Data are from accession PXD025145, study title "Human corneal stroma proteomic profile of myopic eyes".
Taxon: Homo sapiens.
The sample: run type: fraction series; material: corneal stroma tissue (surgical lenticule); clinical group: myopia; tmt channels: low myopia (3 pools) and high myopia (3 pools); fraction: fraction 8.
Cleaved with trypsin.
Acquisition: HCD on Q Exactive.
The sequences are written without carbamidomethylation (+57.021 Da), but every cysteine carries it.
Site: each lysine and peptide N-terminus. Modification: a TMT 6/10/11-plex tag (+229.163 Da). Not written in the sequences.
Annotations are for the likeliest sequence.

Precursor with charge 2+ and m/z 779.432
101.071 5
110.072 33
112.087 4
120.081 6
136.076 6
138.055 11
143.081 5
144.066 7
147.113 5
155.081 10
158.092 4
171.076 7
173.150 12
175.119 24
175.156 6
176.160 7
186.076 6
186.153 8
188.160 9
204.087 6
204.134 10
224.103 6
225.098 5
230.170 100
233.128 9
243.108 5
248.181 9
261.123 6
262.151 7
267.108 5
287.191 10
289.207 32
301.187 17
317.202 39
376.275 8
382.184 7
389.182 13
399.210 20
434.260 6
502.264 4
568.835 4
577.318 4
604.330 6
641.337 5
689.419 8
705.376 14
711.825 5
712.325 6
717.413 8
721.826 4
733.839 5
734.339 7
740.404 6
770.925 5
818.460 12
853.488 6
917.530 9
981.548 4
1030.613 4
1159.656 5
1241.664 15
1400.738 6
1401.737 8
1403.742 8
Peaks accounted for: 175.119 -> y1+; 262.151 -> y2+; 399.210 -> y3+; 641.337 -> y5+; 740.404 -> y6+; 853.488 -> y7+; 981.548 -> y8+; 1241.664 -> y10+; 317.202 -> b1+; 577.318 -> b3+; 705.376 -> b4+; 818.460 -> b5+; 917.530 -> b6+; 1030.613 -> b7+; 1159.656 -> b8+; 158.092 -> y1-NH3+; 382.184 -> y3-NH3+; 289.207 -> a1+; 770.925 -> precursor-NH3++; 389.182 -> internal PYQ; 502.264 -> internal PYQL; 101.071 -> imm. Q; 110.072 -> imm. H; 112.087 -> imm. R-NH3; 136.076 -> imm. Y; 230.170 -> whole tag
Matches:
- SPYQLVLQ[Deamidated]HSR [firm, 99%]
Mods: deamidation on Q8
Intensity explained: 59%
Species: Homo sapiens